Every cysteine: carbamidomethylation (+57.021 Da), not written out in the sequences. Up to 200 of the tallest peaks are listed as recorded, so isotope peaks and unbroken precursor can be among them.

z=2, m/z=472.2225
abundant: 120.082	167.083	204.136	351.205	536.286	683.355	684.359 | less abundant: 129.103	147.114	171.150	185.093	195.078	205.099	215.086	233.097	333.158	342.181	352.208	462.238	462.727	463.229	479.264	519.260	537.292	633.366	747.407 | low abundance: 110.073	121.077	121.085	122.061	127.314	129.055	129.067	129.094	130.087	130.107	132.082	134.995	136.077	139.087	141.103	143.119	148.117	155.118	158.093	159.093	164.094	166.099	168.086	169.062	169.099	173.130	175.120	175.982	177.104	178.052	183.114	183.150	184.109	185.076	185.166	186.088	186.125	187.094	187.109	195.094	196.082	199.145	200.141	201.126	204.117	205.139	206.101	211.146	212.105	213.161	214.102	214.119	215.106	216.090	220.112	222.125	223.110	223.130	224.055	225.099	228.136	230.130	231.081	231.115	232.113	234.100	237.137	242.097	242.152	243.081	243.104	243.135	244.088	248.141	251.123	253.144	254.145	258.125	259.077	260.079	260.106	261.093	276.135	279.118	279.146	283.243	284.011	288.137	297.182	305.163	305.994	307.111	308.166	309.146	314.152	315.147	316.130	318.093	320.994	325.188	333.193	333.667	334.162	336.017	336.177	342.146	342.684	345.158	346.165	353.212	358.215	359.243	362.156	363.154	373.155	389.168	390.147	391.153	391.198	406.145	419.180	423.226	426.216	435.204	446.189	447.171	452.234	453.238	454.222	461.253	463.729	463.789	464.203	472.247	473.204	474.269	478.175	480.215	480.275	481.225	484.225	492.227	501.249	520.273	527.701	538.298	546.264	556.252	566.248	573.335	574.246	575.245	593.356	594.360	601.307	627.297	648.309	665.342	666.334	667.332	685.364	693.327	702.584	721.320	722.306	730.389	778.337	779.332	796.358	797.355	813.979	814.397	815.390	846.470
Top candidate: Q[Deamidated]MFGQFGK
Confidence in the match: near certain
Molecular formula: C43H62N10O12S | Mass error: +3.7 ppm | Explained intensity: 64% | Neutral mass: 942.430 Da
Peak annotations:
120.08	F immonium
121.09	F immonium iso1
129.10	y(1)-18
130.09	y(1)-17
130.11	y(1)-18 iso1
147.11	y(1)
148.12	y(1) iso1
158.09	GQ-28 internal
177.10	FG-28 internal
186.09	GQ internal
186.13	y(2)-18
187.11	y(2)-17
204.14	y(2)
205.10	FG internal
205.14	y(2) iso1
206.10	FG internal iso1
233.10	a(2)
234.10	a(2) iso1
243.08	b(2)-18
248.14	QF-28 internal
251.12	MF-28 internal
261.09	b(2)
276.14	QF internal
279.12	MF internal
333.16	FGQ internal
333.19	y(3)-18
333.67	y(6)-17^2+
334.16	FGQ internal iso1
342.18	y(6)^2+
342.68	y(6)^2+ iso1
351.21	y(3)
352.21	y(3) iso1
353.21	y(3) iso2
390.15	b(3)-18
391.15	b(3)-18 iso1
447.17	b(4)-18
461.25	y(4)-18
462.24	y(4)-17
464.20	MFGQ internal
479.26	y(4)
519.26	y(5)-17
536.29	y(5)
537.29	y(5) iso1
538.30	y(5) iso2
666.33	y(6)-17
667.33	y(6)-17 iso1
683.36	y(6)
684.36	y(6) iso1
685.36	y(6) iso2
722.31	b(6)-18
814.40	y(7)

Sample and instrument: The specimen is from Homo sapiens. Protease for the digest: trypsin. Fragmentation: HCD.